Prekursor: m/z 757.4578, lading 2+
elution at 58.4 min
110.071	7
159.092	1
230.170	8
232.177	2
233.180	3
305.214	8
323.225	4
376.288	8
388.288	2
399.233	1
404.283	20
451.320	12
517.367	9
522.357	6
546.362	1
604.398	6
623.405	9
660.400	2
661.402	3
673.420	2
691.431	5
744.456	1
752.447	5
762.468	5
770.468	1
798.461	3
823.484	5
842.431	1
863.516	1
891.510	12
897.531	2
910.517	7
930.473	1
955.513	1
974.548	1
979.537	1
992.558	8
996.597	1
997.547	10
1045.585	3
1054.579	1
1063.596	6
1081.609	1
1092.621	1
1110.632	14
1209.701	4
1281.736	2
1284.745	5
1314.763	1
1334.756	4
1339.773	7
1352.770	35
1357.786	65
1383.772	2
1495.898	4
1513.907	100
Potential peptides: {"(+304.21)-VLSSAETAK(+304.21)": 0.99}
Modifications: a TMTpro tag on the N-terminus and a TMTpro tag on K9 | Theoretical neutral mass: 1512.9009 Da | Precursor error: +0.1 ppm | Explained intensity: 60% | Cleavages seen: 8 of 8 | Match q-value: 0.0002 | Protein match: Spliceosome associated factor 3, U4/U6 recycling protein (Sart3, D3ZAS8) | Position in protein: 38-46 | Organism: Rattus norvegicus | Observed mass: 1512.901 Da | Residues the ladder does not order: none
Annotated peaks: tag ion = 305.214, a1 = 376.288, b1 = 404.283, y1 = 451.320, b2 = 517.367, y2 = 522.357, b3 = 604.398, y3 = 623.405, b4-H2O = 673.420, b4 = 691.431, b5-H2O = 744.456, y4 = 752.447, b5 = 762.468, y5 = 823.484, a6 = 863.516, b6 = 891.510, y6 = 910.517, b7-H2O = 974.548, y7-H2O = 979.537, b7 = 992.558, y7 = 997.547, b8-H2O = 1045.585, b8 = 1063.596, y8-H2O = 1092.621, y8 = 1110.632, prec = 1513.907

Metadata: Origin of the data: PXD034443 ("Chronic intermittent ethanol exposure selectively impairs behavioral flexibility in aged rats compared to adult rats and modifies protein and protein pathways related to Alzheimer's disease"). Taxon: Rattus norvegicus. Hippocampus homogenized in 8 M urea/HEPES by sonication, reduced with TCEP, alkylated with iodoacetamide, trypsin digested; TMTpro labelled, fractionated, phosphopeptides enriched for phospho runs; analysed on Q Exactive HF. Experimental condition: material: hippocampus; time: young adult (8 weeks old at start); tmt mix: ethanol gavage and water gavage rats; fraction: 7. Protease used: trypsin. The data come from Q Exactive HF.